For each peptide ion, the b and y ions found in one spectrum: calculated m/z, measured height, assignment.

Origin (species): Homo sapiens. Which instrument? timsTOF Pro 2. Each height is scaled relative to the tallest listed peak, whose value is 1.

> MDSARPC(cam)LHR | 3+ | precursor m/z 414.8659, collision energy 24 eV
312.178 ... 1.000 "y2+"
425.262 ... 0.411 "y3+"
498.761 ... 0.521 "y8++"
556.275 ... 0.937 "y9++"
585.293 ... 0.258 "y4+"
682.345 ... 0.347 "y5+"

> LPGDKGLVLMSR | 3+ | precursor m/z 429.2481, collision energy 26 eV
262.151 ... 0.152 "y2+"
268.166 ... 0.150 "b3+"
383.193 ... 0.202 "b4+"
393.191 ... 0.343 "y3+"
452.276 ... 0.246 "y8++"
506.276 ... 0.660 "y4+"
509.789 ... 0.185 "y9++"
538.300 ... 0.270 "y10++"
568.309 ... 0.261 "b6+"
586.826 ... 1.000 "y11++"
605.344 ... 0.299 "y5+"
681.393 ... 0.147 "b7+"
718.428 ... 0.135 "y6+"
775.449 ... 0.349 "y7+"
780.461 ... 0.147 "b8+"
903.544 ... 0.197 "y8+"
1018.571 ... 0.223 "y9+"
1075.593 ... 0.246 "y10+"

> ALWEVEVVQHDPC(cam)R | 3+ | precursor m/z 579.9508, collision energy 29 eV
406.677 ... 0.533 "y6++"
432.202 ... 0.651 "y3+"
500.250 ... 0.214 "b4+"
505.745 ... 0.485 "y8++"
547.229 ... 0.245 "y4+"
570.267 ... 0.354 "y9++"
619.801 ... 0.472 "y10++"
684.288 ... 0.424 "y5+"
684.322 ... 1.000 "y11++"
777.362 ... 0.782 "y12++"
812.347 ... 0.297 "y6+"
911.415 ... 0.218 "y7+"
1010.484 ... 0.280 "y8+"
1139.526 ... 0.039 "y9+"
1238.595 ... 0.109 "y10+"